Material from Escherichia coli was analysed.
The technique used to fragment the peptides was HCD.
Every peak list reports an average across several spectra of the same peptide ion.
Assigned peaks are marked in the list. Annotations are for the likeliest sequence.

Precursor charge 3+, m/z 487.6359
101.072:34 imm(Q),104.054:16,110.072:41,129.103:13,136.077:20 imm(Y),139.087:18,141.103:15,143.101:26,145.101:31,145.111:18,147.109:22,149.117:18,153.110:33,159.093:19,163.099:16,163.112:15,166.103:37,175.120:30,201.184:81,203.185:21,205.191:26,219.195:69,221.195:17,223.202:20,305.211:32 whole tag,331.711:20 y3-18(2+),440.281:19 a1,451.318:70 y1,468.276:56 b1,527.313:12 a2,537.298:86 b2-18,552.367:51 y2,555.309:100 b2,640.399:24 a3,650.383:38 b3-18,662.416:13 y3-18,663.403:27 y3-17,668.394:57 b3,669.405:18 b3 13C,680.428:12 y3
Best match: (itraq8)-YSIIQTK(itraq8)
Certainty: very strong, 99%
Competing matches: -
Modifications: an iTRAQ 8-plex tag on the N-terminus and an iTRAQ 8-plex tag on K7
Molecular formula: C53[13C]14H113N15[15N]2O18
Theoretical neutral mass: 1459.8860 Da
Explained intensity: 53%
Stretches of unproven order: none